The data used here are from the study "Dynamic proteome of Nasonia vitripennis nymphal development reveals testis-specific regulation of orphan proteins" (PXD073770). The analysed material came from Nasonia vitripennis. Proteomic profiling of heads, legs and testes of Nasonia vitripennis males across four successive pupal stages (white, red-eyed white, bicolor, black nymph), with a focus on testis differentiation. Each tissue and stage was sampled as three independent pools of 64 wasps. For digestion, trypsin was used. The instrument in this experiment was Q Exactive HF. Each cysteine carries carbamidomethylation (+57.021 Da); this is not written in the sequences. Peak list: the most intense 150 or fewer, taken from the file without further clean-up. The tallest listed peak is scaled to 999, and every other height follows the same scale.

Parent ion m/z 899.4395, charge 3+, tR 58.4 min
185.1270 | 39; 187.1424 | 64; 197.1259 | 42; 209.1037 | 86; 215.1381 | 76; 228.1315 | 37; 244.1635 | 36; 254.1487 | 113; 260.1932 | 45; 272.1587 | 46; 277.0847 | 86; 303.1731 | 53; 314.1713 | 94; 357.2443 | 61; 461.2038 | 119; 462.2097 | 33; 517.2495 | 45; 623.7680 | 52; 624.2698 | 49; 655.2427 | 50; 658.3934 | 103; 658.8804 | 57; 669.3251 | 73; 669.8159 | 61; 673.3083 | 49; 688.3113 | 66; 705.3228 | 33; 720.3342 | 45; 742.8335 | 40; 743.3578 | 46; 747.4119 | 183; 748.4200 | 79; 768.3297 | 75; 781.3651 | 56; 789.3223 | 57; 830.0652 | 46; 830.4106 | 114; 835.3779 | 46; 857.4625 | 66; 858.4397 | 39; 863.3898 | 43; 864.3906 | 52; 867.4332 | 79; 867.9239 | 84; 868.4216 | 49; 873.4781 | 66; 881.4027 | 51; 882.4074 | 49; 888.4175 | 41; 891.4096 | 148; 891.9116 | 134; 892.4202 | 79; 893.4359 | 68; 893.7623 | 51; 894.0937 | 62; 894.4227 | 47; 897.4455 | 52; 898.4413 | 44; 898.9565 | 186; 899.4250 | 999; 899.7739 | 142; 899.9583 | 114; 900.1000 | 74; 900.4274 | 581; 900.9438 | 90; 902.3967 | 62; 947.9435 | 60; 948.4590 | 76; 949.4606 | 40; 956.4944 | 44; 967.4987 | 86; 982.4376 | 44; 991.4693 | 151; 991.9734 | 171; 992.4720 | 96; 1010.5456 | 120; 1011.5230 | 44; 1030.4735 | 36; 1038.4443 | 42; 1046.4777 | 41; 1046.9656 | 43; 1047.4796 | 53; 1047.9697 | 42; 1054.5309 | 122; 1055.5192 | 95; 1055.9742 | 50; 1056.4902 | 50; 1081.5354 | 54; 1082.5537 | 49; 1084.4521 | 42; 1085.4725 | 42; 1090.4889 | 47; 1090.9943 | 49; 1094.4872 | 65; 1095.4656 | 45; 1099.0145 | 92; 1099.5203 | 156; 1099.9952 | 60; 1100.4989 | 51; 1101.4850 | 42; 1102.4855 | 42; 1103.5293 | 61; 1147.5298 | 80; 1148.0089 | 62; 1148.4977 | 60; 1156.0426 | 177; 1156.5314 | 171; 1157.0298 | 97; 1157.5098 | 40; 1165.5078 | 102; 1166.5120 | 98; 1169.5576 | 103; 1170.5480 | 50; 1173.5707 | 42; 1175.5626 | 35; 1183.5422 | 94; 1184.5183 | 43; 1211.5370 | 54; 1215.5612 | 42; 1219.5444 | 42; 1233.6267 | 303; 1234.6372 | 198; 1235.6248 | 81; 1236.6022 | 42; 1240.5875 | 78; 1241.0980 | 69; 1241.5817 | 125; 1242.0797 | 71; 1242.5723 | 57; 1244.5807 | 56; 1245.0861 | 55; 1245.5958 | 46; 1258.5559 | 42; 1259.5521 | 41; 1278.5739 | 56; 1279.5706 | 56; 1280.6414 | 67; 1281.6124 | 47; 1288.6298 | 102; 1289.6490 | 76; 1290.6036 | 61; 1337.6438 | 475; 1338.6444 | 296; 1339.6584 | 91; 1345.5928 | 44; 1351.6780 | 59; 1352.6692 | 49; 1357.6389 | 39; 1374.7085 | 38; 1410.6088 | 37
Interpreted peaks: 209.1037: b2; 260.1932: y2; 623.7680: b11^2; 624.2698: b11^2 13C; 673.3083: b12^2; 743.3578: y6-17; 789.3223: b7; 835.3779: b16-17^2; 873.4781: y7; 893.4359: precursor-18^3; 893.7623: precursor-18^3 13C; 894.0937: precursor-18^3 13C2; 894.4227: precursor-18^3 13C3; 902.3967: b8; 1010.5456: y8; 1054.5309: y19^2; 1090.4889: b20^2; 1090.9943: b20^2 13C; 1183.5422: b21^2; 1235.6248: y22-18^2; 1244.5807: y22^2; 1245.0861: y22^2 13C; 1245.5958: y22^2 13C2; 1280.6414: y11; 1345.5928: b12; 1351.6780: y12
Hits:
- AHHENEAITNEVAAQAHLENWALK [probable]
- LTGLNSQSLGYGFVNYHRPEDAEK picked at isotope +1 [unlikely]
Another sequence also explains some of the peaks.
Modifications: none; Formula: C117H178N36O38; Precursor mass error: -5.0 ppm; Matched intensity: 13%; Bonds covered: 12 of 23; Observed mass: 2695.297 Da; Order not fixed by the main ion series: A1-H2, H3-N5, E6-A7, T9-E11, A14-A16, L18-N20, L23-K24